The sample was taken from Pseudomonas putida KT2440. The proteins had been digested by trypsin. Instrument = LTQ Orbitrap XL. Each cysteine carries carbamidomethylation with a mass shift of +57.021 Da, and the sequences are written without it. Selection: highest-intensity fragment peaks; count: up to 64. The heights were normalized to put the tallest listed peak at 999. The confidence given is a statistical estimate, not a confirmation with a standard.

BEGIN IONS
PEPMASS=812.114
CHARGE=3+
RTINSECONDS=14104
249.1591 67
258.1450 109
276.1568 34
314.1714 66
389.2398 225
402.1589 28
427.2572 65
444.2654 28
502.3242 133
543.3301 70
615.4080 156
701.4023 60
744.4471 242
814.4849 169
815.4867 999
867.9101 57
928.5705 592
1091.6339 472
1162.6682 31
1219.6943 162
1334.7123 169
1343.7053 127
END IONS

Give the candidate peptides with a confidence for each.
MKAIVTGITGQDGAYLAELLLEK, secure

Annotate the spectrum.
y2-18 = 258.1450; y2 = 276.1568; int. LAE = 314.1714; y3 = 389.2398; int. TGQD = 402.1589; int. LAEL = 427.2572; b4 = 444.2654; y4 = 502.3242; b5 = 543.3301; y5 = 615.4080; b7 = 701.4023; y6 = 744.4471; b8 = 814.4849; y7 = 815.4867; y8 = 928.5705; y9 = 1091.6339; y10 = 1162.6682; y11 = 1219.6943; y12 = 1334.7123; b14 = 1343.7053